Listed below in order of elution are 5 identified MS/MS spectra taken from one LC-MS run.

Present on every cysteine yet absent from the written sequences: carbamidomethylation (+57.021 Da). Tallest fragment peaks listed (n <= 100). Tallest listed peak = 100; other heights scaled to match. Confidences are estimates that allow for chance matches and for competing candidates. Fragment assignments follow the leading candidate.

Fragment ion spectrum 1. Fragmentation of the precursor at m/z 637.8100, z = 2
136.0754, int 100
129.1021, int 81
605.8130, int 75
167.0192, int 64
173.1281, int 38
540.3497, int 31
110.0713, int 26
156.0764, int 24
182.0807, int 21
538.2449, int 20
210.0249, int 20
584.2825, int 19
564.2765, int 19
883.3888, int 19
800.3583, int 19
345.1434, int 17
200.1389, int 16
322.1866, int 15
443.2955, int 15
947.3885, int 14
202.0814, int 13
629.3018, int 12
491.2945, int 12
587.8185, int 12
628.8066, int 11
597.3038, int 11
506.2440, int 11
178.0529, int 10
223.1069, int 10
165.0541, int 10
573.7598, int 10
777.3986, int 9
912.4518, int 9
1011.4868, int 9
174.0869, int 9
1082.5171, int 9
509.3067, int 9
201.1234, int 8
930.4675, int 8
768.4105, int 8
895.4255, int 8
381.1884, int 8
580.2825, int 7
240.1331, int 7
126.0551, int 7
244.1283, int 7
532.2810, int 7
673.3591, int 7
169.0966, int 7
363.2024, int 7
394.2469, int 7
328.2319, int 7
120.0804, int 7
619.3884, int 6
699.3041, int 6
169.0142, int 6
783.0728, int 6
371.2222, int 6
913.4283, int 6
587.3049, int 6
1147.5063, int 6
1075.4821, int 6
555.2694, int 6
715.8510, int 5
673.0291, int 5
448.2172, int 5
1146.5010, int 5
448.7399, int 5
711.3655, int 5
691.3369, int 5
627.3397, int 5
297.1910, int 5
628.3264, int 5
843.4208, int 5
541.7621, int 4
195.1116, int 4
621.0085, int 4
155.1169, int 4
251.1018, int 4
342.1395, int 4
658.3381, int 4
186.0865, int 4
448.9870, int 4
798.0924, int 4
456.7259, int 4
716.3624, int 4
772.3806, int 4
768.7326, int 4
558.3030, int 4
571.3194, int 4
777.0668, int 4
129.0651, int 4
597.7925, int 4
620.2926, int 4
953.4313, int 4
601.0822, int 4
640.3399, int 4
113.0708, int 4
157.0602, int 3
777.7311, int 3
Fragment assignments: 322.1866 [y2 +RF]; 584.2825 [y4 +FD]; 699.3041 [y5 +D]; 800.3583 [y6 +T]; 947.3885 [y7 +M[+15.9949]]; 1075.4821 [y8 +K]; 538.2449 [y8^2]; 1146.5010 [y9 +A]; 573.7598 [y9^2]; 200.1389 [b2 +KA]; 328.2319 [b3 +K]; 691.3369 [b6 +M[+15.9949]TD]; 953.4313 [b8 +FD]; 555.2694 [b9^2 +R]; 883.3888 [y7-CH4SO]; 1011.4868 [y8-CH4SO]; 506.2440 [y8-CH4SO^2]; 1082.5171 [y9-CH4SO]; 541.7621 [y9-CH4SO^2]; 558.3030 [b5-H2O]; 627.3397 [b6-CH4SO]; 605.8130 [parent-CH4SO^2]; 628.8066 [parent-H2O^2]; 629.3018 [parent-NH3^2]; 120.0804 [immonium F]; 1147.5063 [y9+i]
Suggested sequence: KAKM[+15.9949]TDFDRF
Assignment confidence: 0.99
Mods: oxidation on M4 | Calculated mass: 1273.6125 Da | Error: -5.5 ppm

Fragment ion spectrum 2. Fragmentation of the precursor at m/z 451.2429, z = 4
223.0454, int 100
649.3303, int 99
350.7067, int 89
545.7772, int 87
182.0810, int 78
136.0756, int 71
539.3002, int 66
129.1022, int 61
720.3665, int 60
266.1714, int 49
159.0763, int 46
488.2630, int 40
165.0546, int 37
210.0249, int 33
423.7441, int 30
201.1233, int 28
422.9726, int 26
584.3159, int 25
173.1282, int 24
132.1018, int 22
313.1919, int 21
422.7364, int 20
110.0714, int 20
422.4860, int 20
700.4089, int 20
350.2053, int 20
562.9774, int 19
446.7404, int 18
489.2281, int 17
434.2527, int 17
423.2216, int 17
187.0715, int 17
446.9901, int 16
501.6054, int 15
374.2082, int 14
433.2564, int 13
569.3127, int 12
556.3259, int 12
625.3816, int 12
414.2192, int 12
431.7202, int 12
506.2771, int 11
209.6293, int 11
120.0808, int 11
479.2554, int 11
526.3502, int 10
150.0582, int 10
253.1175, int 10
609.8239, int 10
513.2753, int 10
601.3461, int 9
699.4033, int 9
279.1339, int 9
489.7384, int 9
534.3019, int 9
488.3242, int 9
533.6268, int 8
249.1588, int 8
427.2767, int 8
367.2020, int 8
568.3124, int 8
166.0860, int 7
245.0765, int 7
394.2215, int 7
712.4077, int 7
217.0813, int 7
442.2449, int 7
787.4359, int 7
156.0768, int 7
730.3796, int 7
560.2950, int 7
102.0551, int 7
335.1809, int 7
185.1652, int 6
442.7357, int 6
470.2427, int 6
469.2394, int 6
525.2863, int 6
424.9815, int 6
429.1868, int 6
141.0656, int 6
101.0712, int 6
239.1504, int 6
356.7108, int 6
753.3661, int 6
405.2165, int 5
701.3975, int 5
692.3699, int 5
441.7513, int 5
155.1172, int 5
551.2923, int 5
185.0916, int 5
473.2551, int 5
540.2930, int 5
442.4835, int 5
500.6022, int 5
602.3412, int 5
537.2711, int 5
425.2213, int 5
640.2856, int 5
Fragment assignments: 132.1018 [y1 +L]; 266.1714 [y4^2 +SRR]; 374.2082 [y6^2 +SE]; 423.7441 [y7^2 +V]; 488.2630 [y8^2 +E]; 545.7772 [y9^2 +D]; 609.8239 [y10^2 +K]; 506.2771 [y13^3 +RAA]; 539.3002 [y14^3 +V]; 562.9774 [y15^3 +A]; 422.4860 [y15^4]; 187.0715 [b2 +DA]; 442.2449 [b4 +VR]; 513.2753 [b5 +A]; 584.3159 [b6 +A]; 712.4077 [b7 +K]; 356.7108 [b7^2]; 414.2192 [b8^2 +D]; 427.2767 [y3-NH3]; 730.3796 [y6-NH3]; 479.2554 [y8-H2O^2]; 405.2165 [b8-H2O^2]; 159.0763 [a2]; 446.7404 [parent-H2O^4]; 446.9901 [parent-NH3^4]; 102.0551 [immonium E]; 422.7364 [y15^4+i]
Suggested sequence: DAVRAAKDEVSESRRL
Assignment confidence: 0.99
Mods: none | Calculated mass: 1800.9442 Da | Error: -1.0 ppm

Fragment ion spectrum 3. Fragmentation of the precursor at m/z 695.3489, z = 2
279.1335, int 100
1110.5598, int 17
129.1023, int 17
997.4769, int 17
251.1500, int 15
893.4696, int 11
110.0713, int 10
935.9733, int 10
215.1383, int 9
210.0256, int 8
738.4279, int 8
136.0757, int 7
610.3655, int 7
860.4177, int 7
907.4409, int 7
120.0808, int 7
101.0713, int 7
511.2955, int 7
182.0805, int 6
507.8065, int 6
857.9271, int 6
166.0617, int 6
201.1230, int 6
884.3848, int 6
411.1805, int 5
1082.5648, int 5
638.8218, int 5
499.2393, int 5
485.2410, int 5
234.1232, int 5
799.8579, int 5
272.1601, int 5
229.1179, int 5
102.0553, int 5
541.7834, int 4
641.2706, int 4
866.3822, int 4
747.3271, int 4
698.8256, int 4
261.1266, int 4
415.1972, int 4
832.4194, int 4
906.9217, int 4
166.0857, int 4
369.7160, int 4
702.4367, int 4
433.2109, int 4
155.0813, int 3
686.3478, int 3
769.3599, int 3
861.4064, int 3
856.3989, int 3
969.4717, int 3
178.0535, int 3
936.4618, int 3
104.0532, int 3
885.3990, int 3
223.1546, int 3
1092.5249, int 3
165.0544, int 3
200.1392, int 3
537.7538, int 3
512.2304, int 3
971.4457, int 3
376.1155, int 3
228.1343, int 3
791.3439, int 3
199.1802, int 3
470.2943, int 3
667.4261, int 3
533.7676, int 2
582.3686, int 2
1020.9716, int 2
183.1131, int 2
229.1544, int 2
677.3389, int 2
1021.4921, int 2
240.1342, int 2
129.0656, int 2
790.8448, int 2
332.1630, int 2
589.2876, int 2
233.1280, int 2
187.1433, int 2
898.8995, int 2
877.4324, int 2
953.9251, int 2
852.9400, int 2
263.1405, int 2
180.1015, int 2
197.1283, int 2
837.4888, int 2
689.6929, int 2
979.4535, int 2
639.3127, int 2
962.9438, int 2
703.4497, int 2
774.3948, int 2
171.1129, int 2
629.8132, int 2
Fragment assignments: 182.0805 [y1 +Y]; 279.1335 [y2 +P]; 251.1500 [b2 +LH]; 411.1805 [b3 +C]; 512.2304 [b4 +T]; 641.2706 [b5 +E]; 769.3599 [b6 +K]; 884.3848 [b7 +D]; 997.4769 [b8 +L]; 499.2393 [b8^2]; 1110.5598 [b9 +I]; 866.3822 [b7-H2O]; 223.1546 [a2]; 856.3989 [a7]; 1082.5648 [a9]; 470.2943 [internal KDLI]; 102.0553 [immonium E]; 110.0713 [immonium H]; 136.0757 [immonium Y]
Suggested sequence: LHCTEKDLIPY isolated at M+1
Assignment confidence: 0.99
Mods: only the fixed ones | Calculated mass: 1387.6806 Da

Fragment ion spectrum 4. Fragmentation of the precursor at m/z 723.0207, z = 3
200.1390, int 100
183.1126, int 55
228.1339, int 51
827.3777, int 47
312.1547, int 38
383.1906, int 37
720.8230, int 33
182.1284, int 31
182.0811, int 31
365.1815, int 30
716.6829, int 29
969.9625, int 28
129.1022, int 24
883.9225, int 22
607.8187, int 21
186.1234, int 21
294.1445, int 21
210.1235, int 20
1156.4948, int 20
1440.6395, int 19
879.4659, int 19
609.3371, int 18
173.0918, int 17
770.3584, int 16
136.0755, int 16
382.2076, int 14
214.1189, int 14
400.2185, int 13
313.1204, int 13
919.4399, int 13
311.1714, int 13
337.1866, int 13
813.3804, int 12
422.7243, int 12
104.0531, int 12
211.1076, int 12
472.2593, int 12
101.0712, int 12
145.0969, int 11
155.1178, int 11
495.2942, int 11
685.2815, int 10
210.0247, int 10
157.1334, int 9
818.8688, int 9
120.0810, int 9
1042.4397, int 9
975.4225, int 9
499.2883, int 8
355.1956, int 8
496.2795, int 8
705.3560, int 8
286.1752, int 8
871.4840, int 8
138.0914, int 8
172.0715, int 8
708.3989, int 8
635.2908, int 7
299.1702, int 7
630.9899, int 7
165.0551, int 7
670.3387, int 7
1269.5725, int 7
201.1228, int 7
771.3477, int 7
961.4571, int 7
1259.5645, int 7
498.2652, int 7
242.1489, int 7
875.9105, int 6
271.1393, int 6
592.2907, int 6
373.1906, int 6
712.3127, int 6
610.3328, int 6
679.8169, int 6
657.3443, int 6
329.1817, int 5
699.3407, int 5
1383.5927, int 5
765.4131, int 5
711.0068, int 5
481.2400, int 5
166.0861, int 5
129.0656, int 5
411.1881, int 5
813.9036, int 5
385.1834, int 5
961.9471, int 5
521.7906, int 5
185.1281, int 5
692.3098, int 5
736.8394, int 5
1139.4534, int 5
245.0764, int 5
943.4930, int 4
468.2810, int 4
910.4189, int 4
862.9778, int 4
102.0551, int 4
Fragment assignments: 182.0811 [y1 +Y]; 313.1204 [y2 +M]; 685.2815 [y5 +KDE]; 813.3804 [y6 +K]; 1042.4397 [y8 +ND]; 1156.4948 [y9 +N]; 1269.5725 [y10 +I]; 635.2908 [y10^2]; 692.3098 [y11^2 +N]; 1440.6395 [y12 +G]; 720.8230 [y12^2]; 770.3584 [y13^2 +V]; 827.3777 [y14^2 +N]; 883.9225 [y15^2 +I]; 919.4399 [y16^2 +A]; 969.9625 [y17^2 +T]; 228.1339 [b2 +QV]; 329.1817 [b3 +T]; 400.2185 [b4 +A]; 712.3127 [y12-NH3^2]; 818.8688 [y14-NH3^2]; 961.4571 [y17-NH3^2]; 210.1235 [b2-H2O]; 211.1076 [b2-NH3]; 311.1714 [b3-H2O]; 312.1547 [b3-NH3]; 382.2076 [b4-H2O]; 383.1906 [b4-NH3]; 495.2942 [b5-H2O]; 496.2795 [b5-NH3]; 609.3371 [b6-H2O]; 708.3989 [b7-H2O]; 879.4659 [b9-H2O]; 101.0712 [a1]; 200.1390 [a2]; 716.6829 [parent-H2O^3]; 145.0969 [internal TA-CO]; 157.1334 [internal AI-CO]; 172.0715 [internal GN]; 173.0918 [internal TA]; 183.1126 [internal VT-H2O]; 185.1281 [internal AI]; 186.1234 [internal NV-CO]; 201.1228 [internal VT]; 214.1189 [internal NV]; 245.0764 [internal DE]; 271.1393 [internal NVG]; 286.1752 [internal TAI]; 299.1702 [internal AIN]; 385.1834 [internal NVGN]; 102.0551 [immonium E]; 104.0531 [immonium M]; 136.0755 [immonium Y]
Suggested sequence: QVTAINVGNINNDKKDEMY isolated at M+1
Assignment confidence: 0.99
Mods: none | Calculated mass: 2165.0423 Da

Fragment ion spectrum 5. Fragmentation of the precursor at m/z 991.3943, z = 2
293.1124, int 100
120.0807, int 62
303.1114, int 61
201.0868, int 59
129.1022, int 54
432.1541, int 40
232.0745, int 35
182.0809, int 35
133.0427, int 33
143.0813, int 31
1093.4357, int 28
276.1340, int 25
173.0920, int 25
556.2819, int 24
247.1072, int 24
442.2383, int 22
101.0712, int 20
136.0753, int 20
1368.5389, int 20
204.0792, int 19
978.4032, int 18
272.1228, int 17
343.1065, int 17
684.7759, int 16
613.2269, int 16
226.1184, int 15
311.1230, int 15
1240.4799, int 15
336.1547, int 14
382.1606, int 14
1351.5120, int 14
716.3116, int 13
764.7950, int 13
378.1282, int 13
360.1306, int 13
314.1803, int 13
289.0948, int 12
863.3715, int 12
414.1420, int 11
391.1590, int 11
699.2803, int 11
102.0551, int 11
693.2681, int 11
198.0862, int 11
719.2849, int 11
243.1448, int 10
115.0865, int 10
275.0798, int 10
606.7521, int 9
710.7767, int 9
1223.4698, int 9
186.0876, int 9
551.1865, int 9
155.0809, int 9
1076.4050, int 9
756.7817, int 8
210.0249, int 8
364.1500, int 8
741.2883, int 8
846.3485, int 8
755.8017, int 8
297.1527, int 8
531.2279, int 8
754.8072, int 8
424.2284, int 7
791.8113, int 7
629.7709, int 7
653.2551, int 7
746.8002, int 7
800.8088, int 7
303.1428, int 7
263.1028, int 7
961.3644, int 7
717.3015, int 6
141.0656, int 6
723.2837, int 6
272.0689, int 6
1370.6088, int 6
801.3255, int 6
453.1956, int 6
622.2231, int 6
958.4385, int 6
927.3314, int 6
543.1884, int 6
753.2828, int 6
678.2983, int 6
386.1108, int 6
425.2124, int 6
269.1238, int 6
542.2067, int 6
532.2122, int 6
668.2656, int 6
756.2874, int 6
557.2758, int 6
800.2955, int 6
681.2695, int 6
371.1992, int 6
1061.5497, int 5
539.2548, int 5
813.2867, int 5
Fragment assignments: 182.0809 [y1 +Y]; 311.1230 [y2 +E]; 382.1606 [y3 +A]; 453.1956 [y4 +A]; 613.2269 [y5 +C]; 741.2883 [y6 +Q]; 186.0876 [b2 +AN]; 314.1803 [b3 +K]; 442.2383 [b4 +Q]; 556.2819 [b5 +N]; 716.3116 [b6 +C]; 863.3715 [b7 +F]; 978.4032 [b8 +D]; 1093.4357 [b9 +D]; 1368.5389 [b11 +FQ]; 684.7759 [b11^2]; 764.7950 [b12^2 +C]; 293.1124 [y2-H2O]; 364.1500 [y3-H2O]; 723.2837 [y6-H2O]; 297.1527 [b3-NH3]; 424.2284 [b4-H2O]; 425.2124 [b4-NH3]; 539.2548 [b5-NH3]; 699.2803 [b6-NH3]; 846.3485 [b7-NH3]; 961.3644 [b8-NH3]; 1076.4050 [b9-NH3]; 1223.4698 [b10-NH3]; 1351.5120 [b11-NH3]; 755.8017 [b12-H2O^2]; 756.2874 [b12-NH3^2]; 791.8113 [b13-NH3^2]; 272.1228 [internal AAE]; 303.1114 [internal CAA]; 360.1306 [internal QCA]; 371.1992 [internal NKQ]; 378.1282 [internal FDD]; 391.1590 [internal DFQ]; 432.1541 [internal CAAE]; 551.1865 [internal DFQC]; 101.0712 [immonium Q]; 102.0551 [immonium E]; 120.0807 [immonium F]; 133.0427 [immonium C(cam)]; 136.0753 [immonium Y]
Suggested sequence: ANKQNCFDDFQCAAEY isolated at M+1
Assignment confidence: 0.99
Mods: only the fixed ones | Calculated mass: 1979.7778 Da

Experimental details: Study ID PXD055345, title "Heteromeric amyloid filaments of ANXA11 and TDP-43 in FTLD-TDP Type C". Organism(s): Homo sapiens. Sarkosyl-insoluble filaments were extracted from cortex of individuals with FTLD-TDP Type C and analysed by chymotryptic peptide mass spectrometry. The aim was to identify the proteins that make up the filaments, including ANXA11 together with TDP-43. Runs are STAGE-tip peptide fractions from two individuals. Experimental condition: material: prefrontal cortex, sarkosyl-insoluble filament extract; clinical group: FTLD-TDP type C; extract: sarkosyl-insoluble, chymotrypsin digest; fraction: 2. Proteolysis: chymotrypsin. Fragmentation was carried out by HCD, with Q Exactive Plus as the instrument.